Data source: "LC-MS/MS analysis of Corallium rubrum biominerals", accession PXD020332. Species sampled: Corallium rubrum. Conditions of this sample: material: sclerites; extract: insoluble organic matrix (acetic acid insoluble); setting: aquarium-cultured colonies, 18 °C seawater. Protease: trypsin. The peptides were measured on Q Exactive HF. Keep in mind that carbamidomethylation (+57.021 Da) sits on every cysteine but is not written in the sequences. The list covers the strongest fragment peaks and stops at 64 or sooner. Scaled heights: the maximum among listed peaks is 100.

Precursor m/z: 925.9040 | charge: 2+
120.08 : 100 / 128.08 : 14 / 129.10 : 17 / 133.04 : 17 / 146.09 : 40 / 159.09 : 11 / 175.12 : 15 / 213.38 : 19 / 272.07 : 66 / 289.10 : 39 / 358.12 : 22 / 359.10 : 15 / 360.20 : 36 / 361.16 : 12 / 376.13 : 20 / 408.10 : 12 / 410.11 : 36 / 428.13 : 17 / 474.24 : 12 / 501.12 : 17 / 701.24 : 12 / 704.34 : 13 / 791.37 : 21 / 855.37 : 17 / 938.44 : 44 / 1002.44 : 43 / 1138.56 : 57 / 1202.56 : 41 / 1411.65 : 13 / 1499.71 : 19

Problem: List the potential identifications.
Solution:
* QCSCISIFSFM[+15.9949]NQGR (confidence 99%)

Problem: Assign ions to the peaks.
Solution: 120.08 (imm. F), 133.04 (imm. C(cam)), 175.12 (y1), 272.07 (b2-NH3), 289.10 (b2), 358.12 (b3-H2O), 359.10 (b3-NH3), 360.20 (y3), 361.16 (int SCI), 376.13 (b3), 408.10 (int CSC), 474.24 (y4), 938.44 (y8-CH4SO), 1002.44 (y8), 1138.56 (y10-CH4SO), 1202.56 (y10)

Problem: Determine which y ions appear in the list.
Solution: y1, y3, y4, y8 and y10.

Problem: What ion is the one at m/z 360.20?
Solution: Peak at m/z 360.20, assigned y3: the last 3 residues (QGR), charge 1+.

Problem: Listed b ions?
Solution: b2 and b3.

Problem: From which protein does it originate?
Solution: Scleritin (I1VRM5), residues 90 to 104.